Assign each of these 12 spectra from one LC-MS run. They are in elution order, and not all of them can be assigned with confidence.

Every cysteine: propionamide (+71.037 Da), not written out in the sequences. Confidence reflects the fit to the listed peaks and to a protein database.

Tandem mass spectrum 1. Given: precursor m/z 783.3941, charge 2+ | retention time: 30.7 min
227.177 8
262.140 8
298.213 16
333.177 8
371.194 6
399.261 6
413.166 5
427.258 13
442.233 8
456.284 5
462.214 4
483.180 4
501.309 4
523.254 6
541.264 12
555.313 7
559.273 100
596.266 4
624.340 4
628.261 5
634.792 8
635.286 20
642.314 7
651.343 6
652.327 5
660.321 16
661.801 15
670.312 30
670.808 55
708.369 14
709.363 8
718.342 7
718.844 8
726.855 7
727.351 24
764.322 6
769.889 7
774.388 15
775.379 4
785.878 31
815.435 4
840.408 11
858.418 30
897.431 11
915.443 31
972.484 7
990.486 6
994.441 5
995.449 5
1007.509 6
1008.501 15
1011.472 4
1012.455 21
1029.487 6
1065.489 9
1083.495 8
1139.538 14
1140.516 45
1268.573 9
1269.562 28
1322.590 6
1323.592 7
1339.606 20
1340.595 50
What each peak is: none made
Peptide call: none found
Neutral mass: 1564.774 Da

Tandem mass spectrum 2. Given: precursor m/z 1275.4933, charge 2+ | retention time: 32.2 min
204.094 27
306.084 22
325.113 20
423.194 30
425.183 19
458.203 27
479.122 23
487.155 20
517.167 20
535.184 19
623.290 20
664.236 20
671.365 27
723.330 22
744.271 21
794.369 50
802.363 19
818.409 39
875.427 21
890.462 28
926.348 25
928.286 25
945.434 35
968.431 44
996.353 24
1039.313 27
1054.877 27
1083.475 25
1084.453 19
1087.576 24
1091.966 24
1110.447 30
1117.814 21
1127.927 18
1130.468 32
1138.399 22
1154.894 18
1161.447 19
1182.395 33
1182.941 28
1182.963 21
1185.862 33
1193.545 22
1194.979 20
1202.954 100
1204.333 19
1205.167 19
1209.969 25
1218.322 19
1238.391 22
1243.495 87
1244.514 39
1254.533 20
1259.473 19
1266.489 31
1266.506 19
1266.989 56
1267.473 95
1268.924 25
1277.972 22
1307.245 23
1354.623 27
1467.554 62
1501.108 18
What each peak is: 423.194: y3, 723.330: y6, 794.369: y7, 968.431: y8, 1182.941: y20^2+, 1182.395: b10, 1467.554: b13, 1209.969: y21-NH3^2+, 1243.495: parent-CH4SO^2+, 1266.489: parent-H2O^2+, 1266.989: parent-NH3^2+
Peptide call: NADM(diox)SEDMQQDAVDCATQAM(ox)EK
Match confidence: very low, 25%
Not ruled out: NADMSEDM(diox)QQDAVDCATQAM(ox)EK, very low, 15%
Neutral mass: 2548.972 Da

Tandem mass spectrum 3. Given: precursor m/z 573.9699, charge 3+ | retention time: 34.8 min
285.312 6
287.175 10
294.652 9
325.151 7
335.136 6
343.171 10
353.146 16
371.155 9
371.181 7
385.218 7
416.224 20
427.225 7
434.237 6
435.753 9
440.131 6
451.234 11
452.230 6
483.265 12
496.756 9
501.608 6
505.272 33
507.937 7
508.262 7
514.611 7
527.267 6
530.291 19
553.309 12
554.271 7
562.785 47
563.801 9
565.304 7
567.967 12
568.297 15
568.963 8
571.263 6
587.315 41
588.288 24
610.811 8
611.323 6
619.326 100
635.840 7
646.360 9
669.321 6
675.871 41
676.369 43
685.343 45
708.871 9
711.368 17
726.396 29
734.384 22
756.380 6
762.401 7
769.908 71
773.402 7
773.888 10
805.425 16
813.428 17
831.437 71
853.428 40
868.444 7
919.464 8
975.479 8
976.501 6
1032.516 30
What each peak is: none made
Peptide call: unassigned
Neutral mass: 1718.888 Da

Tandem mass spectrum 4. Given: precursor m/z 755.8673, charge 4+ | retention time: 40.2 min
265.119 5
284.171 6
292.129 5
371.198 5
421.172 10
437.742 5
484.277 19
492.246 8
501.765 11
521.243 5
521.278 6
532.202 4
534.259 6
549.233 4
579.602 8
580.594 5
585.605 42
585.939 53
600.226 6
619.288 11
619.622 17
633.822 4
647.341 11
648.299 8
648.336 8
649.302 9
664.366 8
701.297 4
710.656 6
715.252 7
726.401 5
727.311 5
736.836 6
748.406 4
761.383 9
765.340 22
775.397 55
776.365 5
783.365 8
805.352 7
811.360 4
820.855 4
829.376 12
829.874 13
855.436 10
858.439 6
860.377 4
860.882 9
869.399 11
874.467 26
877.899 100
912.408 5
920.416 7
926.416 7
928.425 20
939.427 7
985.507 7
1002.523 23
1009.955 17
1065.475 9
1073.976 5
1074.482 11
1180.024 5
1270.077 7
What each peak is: 284.171: y2, 855.436: y7, 736.836: y13^2+, 765.340: y14^2+, 829.376: y15^2+, 877.899: y16^2+, 585.605: y16^3+, 928.425: y17^2+, 619.288: y17^3+, 1009.955: y18^2+, 1073.976: y19^2+, 484.277: b4, 647.341: b5, 775.397: b6, 874.467: b7, 1002.523: b8, 820.855: y15-NH3^2+, 869.399: y16-NH3^2+, 1065.475: y19-NH3^2+, 985.507: b8-NH3, 265.119: int(YT), 292.129: int(YQ), 421.172: int(QEY), 492.246: int(VQYT), 534.259: int(LQEY), 549.233: int(QEYQ), 600.226: int(PQGDSD), 585.939: y16^3+ isotope, 619.622: y17^3+ isotope, 829.874: y15^2+ isotope, 1074.482: y19^2+ isotope
Peptide call: ILQEYQVQYTPQGDSDN(deam)GKENQTVHK
Match confidence: fairly high, 95%
Formula: C129H198N36O48; Explained intensity: 73%; Cleavages seen: 12 of 25; Neutral mass: 3019.440 Da

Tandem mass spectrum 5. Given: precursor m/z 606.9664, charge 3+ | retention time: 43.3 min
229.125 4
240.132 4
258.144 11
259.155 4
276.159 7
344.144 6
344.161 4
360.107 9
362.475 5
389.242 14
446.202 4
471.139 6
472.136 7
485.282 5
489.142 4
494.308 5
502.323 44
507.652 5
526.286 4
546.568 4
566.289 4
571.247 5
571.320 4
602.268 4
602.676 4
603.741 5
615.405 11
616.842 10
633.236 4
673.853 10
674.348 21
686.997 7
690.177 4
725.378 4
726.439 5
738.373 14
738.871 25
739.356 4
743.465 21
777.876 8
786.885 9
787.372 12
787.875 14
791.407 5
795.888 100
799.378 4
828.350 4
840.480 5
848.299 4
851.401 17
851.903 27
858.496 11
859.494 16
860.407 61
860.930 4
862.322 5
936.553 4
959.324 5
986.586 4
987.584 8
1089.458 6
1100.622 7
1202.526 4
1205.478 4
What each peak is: 276.159: y2, 389.242: y3, 502.323: y4, 615.405: y5, 743.465: y6, 858.496: y7, 986.586: y8, 1100.622: y9, 673.853: y11^2+, 738.373: y12^2+, 795.888: y13^2+, 860.407: y14^2+, 344.144: b3, 258.144: y2-H2O, 726.439: y6-NH3, 840.480: y7-H2O, 485.282: y8-NH3^2+, 786.885: y13-H2O^2+, 787.372: y13-NH3^2+, 851.401: y14-H2O^2+, 851.903: y14-NH3^2+, 489.142: int(EN(deam)ED), 738.871: y12^2+ isotope, 787.875: y13-NH3^2+ isotope
Peptide call: VEN(deam)EDMNKDQILLEK
Match confidence: fairly high, 85%
Not ruled out: VENEDMN(deam)KDQILLEK, very low, 10%
Formula: C76H127N19O30S; Explained intensity: 67%; Cleavages seen: 12 of 14; Neutral mass: 1817.877 Da

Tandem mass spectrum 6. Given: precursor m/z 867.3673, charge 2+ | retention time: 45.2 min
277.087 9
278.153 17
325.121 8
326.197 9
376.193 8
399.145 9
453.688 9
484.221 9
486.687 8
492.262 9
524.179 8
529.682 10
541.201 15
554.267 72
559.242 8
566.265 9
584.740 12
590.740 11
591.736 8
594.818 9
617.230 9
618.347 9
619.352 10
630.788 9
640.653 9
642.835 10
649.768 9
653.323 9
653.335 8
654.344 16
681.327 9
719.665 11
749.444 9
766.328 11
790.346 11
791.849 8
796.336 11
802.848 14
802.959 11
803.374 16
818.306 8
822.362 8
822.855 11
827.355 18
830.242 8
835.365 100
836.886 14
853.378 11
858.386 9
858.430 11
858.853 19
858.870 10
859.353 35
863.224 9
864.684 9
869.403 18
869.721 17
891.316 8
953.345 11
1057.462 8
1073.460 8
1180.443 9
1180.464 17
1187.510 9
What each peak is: none made
Peptide call: none found
Neutral mass: 1732.720 Da

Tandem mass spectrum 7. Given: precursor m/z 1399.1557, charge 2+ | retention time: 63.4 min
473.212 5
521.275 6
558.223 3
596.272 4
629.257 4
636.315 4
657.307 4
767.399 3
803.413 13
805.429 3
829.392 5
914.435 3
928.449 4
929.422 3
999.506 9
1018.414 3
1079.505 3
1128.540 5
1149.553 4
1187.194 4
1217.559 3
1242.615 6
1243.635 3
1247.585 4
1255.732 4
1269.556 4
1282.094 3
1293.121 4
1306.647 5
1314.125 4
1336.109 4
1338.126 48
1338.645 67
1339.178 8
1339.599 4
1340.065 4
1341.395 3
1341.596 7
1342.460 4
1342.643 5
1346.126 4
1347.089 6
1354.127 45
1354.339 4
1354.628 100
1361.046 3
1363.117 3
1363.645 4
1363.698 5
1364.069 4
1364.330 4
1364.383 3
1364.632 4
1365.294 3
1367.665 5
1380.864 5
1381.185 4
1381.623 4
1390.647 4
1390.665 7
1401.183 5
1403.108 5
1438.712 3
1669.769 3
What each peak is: 1669.769: y14, 1282.094: y22^2+, 1363.645: y23^2+, 629.257: b5, 829.392: b7, 928.449: b8, 999.506: b9, 1128.540: b10, 1342.643: b12, 1354.628: y23-H2O^2+, 1390.647: parent-NH3^2+, 657.307: int(PNSQMV)
Peptide call: AYHEQLSVAEITSSCFEPNSQMVK(fo)
Match confidence: very low, 35%
Neutral mass: 2796.297 Da

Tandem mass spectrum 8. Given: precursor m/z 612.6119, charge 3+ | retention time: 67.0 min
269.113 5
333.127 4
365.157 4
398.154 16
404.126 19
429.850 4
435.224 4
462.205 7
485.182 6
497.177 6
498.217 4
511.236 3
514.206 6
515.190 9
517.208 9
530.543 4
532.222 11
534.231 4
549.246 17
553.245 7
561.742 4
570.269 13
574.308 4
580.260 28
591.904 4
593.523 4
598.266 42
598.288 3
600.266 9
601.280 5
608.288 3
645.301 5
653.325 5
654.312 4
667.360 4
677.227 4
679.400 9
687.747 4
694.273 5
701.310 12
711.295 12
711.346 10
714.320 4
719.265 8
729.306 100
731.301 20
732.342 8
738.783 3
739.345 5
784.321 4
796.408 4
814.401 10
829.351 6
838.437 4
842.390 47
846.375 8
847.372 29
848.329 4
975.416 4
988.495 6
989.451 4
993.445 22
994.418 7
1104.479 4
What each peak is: none made
Peptide call: no confident match
Neutral mass: 1834.814 Da

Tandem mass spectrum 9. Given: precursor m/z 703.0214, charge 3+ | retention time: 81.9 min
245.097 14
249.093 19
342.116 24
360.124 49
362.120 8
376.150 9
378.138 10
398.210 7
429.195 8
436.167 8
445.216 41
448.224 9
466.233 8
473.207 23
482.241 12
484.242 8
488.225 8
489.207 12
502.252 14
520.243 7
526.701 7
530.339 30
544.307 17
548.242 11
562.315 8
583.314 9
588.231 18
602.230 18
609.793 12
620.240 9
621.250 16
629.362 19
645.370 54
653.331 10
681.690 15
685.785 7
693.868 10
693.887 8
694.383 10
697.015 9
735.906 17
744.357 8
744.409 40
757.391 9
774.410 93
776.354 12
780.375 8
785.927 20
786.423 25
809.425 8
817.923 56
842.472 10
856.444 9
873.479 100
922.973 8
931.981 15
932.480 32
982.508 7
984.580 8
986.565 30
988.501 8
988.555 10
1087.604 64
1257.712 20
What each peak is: 530.339: y4, 645.370: y5, 774.410: y6, 873.479: y7, 986.565: y8, 1087.604: y9, 544.307: y9^2+, 1257.712: y11, 629.362: y11^2+, 693.887: y12^2+, 744.409: y13^2+, 489.207: b4, 620.240: b5, 757.391: y6-NH3, 856.444: y7-NH3, 735.906: y13-NH3^2+, 602.230: b5-H2O, 697.015: parent-H2O^3+, 694.383: y12^2+ isotope
Peptide call: (fo)-MTDIMTEGITIVEDINKR
Match confidence: low, 45%
Not ruled out: MT(fo)DIMTEGITIVEDINKR, low, 40%
Neutral mass: 2106.042 Da

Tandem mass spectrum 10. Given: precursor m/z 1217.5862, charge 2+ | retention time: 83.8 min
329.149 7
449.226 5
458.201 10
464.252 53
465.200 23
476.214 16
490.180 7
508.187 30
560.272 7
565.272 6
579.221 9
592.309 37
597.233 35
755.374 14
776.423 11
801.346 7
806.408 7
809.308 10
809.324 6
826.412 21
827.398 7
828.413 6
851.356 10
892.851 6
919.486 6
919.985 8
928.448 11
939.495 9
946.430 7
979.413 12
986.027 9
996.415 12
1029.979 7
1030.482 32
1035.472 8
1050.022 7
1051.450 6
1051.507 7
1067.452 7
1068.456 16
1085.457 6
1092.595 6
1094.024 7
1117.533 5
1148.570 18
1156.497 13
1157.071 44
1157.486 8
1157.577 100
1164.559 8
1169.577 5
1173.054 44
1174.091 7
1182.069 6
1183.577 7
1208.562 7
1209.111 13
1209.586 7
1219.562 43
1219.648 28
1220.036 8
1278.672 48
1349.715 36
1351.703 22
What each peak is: none made
Peptide call: no peptide assigned
Neutral mass: 2433.158 Da

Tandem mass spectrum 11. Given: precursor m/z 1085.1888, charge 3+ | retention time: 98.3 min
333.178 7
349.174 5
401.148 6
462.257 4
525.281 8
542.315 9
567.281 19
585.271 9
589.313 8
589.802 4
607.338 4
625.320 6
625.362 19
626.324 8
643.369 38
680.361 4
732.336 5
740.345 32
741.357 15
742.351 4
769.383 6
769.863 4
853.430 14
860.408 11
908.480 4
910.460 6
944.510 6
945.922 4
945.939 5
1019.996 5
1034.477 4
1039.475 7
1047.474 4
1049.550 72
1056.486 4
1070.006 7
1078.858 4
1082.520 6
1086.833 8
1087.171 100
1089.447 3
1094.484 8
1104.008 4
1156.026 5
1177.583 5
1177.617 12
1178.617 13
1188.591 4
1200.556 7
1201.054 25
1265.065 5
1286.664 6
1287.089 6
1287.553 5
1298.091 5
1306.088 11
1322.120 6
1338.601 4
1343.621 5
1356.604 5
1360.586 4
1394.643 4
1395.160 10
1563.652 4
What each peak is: 349.174: y3, 462.257: y4, 625.320: y5, 740.345: y6, 853.430: y7, 1049.550: y9, 525.281: y9^2+, 1177.617: y10, 589.313: y10^2+, 769.383: y12^2+, 1306.088: y23^2+, 1356.604: y24^2+, 542.315: b5, 643.369: b6, 944.510: b9, 1286.664: b13, 625.362: b6-H2O, 1178.617: y10 isotope
Peptide call: LTIVDTPGFGDAVDNSNCWQPVIDYIDSK
Match confidence: fairly high, 90%
Formula: C144H217N35O49S; Explained intensity: 42%; Cleavages seen: 12 of 28; Neutral mass: 3252.545 Da; Cleavage: one end was not made by the enzyme

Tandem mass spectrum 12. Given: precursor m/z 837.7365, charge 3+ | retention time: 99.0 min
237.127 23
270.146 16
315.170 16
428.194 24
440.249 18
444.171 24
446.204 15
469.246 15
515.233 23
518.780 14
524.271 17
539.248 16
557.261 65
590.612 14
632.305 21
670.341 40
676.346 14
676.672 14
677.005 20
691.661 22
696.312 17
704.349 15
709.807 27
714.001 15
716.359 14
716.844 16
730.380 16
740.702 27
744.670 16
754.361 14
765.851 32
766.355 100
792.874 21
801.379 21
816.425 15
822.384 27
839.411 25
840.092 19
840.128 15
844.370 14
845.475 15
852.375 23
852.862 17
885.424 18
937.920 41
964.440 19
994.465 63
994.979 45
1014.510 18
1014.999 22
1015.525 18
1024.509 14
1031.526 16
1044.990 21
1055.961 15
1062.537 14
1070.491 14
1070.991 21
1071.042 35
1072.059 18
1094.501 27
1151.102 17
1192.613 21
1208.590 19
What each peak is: 237.127: y2, 524.271: y5, 444.171: b4, 557.261: b5, 670.341: b6, 801.379: b7, 964.440: b8, 765.851: b13^2+, 822.384: b14^2+, 937.920: b16^2+, 994.465: b17^2+, 1044.990: b18^2+, 539.248: b5-H2O, 446.204: int(CGIT)
Peptide call: ADQELLMYSHDNIICGITSVAF
Match confidence: high, 99%
Formula: C110H171N27O36S2; Explained intensity: 29%; Cleavages seen: 11 of 21; Neutral mass: 2510.188 Da; Cleavage: one end was not made by the enzyme

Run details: Species sampled: Homo sapiens. Conditions of this sample: material: cerebral cortex; clinical group: chronic traumatic encephalopathy; extract: sarkosyl-insoluble fraction. Enzymatic digestion was performed using trypsin. The instrument used was timsTOF Pro.